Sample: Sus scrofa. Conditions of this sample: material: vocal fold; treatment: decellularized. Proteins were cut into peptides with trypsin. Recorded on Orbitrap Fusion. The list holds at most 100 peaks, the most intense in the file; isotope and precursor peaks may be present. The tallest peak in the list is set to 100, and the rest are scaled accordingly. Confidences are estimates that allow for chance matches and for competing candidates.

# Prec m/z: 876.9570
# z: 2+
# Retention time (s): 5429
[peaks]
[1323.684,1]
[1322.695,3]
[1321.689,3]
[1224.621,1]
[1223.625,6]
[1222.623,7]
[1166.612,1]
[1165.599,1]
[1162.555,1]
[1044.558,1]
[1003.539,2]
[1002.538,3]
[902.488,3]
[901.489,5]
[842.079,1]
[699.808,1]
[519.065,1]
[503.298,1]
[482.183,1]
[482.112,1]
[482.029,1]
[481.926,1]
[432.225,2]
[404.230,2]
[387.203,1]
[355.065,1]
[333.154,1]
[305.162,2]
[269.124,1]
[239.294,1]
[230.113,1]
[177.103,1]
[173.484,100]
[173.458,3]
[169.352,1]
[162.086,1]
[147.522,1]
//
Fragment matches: 901.489 (y8+), 1002.538 (y9+), 1165.599 (y10+), 1222.623 (y11+), 1321.689 (y12+), 333.154 (b4+), 432.225 (b5+), 305.162 (y2-NH3+), 404.230 (a5+), 902.488 (y8+ 13C), 1003.539 (y9+ 13C), 1166.612 (y10+ 13C), 1223.625 (y11+ 13C), 1224.621 (y11+ 13C2), 1322.695 (y12+ 13C)
Likeliest peptide: AGGFVVGYTPTGNPIFR
Probability: 0.90
PTMs: none; Chemical formula: C82H121N21O22; Theoretical neutral mass: 1751.8995 Da; Precursor error: -0.0 ppm; Matched intensity: 27%; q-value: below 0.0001; Neutral mass: 1751.899 Da; Stretches of unproven order: A1-F4, P10-R17